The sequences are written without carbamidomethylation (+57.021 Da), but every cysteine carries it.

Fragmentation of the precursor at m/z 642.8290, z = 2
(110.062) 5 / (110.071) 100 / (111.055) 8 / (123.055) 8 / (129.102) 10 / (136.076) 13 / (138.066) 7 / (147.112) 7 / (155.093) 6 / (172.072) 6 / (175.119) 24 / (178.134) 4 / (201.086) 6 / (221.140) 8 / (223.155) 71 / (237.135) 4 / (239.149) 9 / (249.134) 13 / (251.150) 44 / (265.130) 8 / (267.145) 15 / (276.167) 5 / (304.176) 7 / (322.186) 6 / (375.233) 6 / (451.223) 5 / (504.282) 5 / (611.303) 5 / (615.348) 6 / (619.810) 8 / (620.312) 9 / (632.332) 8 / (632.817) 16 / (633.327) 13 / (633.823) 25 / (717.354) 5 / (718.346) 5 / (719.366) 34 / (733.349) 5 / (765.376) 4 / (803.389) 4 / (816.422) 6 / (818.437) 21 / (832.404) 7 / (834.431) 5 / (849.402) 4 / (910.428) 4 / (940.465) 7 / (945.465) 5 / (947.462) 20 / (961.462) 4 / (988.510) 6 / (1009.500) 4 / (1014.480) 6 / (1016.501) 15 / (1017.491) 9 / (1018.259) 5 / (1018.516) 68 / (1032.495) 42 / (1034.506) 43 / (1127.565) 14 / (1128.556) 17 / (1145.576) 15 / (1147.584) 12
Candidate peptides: no peptide assigned
Neutral mass: 1283.643 Da

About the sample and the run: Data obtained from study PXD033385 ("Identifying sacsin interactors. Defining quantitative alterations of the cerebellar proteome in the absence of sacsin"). Organisms in this study: Homo sapiens and Mus musculus. The sample was digested using trypsin. Note that fragmentation was by HCD.